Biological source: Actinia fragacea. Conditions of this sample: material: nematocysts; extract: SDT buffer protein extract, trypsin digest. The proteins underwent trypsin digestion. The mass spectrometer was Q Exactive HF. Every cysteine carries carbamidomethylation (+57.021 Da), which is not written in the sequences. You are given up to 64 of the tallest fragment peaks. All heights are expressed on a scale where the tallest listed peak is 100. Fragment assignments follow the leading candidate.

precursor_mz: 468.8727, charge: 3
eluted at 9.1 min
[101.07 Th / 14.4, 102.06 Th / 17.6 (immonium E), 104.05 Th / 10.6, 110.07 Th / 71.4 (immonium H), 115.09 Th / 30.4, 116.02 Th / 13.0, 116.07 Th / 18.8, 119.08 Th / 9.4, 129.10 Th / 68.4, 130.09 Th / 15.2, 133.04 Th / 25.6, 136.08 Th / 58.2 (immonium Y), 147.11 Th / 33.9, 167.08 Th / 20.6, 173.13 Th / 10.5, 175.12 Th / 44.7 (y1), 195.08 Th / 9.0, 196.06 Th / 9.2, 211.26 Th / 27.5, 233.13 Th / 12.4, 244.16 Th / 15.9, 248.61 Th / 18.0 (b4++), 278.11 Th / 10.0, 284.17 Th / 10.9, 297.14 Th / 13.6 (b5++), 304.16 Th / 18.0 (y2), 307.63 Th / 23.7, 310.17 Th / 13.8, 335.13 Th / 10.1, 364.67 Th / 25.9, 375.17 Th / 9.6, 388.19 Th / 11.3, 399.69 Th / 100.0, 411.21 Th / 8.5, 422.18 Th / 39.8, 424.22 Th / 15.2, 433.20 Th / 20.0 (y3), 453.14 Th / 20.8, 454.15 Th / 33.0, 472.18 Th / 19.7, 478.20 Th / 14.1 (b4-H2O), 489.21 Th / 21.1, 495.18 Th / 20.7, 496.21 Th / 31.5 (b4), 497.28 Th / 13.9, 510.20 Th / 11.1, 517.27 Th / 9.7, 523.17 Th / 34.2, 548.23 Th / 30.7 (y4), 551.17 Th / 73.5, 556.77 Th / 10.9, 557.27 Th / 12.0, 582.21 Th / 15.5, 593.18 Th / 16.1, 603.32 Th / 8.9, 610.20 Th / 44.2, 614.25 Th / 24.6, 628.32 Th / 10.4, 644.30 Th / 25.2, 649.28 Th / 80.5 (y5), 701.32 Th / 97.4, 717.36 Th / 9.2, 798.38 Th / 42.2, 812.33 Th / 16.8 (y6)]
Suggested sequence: HKDDPYTDEER, 99%
Molecular formula: C58H85N17O24
Precursor mass error: +0.7 ppm
Share of listed intensity explained: 27%
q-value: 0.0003
Source protein: coproporphyrinogen oxidase (LOC116291989, A0A6P8HGW6)
Residues the ladder does not order: H1-D4